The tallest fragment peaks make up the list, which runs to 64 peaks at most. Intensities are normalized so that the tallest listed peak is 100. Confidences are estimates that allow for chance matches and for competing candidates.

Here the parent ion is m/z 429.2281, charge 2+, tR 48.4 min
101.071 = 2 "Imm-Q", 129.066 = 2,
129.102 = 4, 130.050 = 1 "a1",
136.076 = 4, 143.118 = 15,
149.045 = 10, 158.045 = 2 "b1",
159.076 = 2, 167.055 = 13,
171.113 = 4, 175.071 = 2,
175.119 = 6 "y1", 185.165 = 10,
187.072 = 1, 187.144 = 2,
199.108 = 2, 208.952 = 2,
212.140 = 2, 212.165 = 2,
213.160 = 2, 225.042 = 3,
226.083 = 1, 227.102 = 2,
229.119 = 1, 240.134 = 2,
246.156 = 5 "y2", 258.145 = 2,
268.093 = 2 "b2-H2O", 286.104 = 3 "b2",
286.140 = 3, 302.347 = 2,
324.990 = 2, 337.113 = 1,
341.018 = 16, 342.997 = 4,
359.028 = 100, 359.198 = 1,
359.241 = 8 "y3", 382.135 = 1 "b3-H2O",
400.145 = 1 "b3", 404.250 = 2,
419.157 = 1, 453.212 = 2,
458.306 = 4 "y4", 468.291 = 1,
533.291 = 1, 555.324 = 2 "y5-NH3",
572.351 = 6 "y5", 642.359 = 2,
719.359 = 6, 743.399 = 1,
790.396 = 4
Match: [+27.9949]-EQNVLAR
Reliability: 40%

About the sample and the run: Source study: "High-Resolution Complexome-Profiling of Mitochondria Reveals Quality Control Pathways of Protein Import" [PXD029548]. Species sampled: Saccharomyces cerevisiae. Protein digestion was performed with trypsin. Measured on Orbitrap Exploris 480.